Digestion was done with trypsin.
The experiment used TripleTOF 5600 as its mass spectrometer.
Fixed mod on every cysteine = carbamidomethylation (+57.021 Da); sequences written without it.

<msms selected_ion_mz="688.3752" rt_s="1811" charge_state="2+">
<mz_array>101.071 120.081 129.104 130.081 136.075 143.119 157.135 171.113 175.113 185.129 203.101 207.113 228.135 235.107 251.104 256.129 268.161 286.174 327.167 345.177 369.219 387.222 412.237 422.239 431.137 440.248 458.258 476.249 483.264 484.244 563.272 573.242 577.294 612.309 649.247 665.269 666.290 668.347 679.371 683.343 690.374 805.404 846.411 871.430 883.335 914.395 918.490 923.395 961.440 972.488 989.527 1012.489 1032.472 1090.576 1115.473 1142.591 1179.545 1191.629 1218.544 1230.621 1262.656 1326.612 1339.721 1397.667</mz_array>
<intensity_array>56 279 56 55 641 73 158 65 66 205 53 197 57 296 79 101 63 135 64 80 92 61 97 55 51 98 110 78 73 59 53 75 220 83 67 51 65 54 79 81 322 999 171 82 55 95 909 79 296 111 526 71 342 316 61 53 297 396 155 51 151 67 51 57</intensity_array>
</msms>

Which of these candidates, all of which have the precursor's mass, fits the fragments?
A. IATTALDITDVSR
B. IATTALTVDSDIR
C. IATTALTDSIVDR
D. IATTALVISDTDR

A (IATTALDITDVSR). Series b and y, matched ions: 13 for A, 10 for B, 10 for C and 10 for D.

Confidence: 0.99
Interpreted peaks: {"a2": 157.135, "b2": 185.129, "internal TT": 203.101, "b3-H2O": 268.161, "b3": 286.174, "internal ATTA": 345.177, "b4-H2O": 369.219, "b4": 387.222, "b5-H2O": 440.248, "b5": 458.258, "y4": 476.249, "y5": 577.294, "precursor-H2O 2+": 679.371, "y6": 690.374, "y7": 805.404, "y8": 918.490, "y9-NH3": 972.488, "y9": 989.527, "y10": 1090.576, "y11": 1191.629, "y12": 1262.656}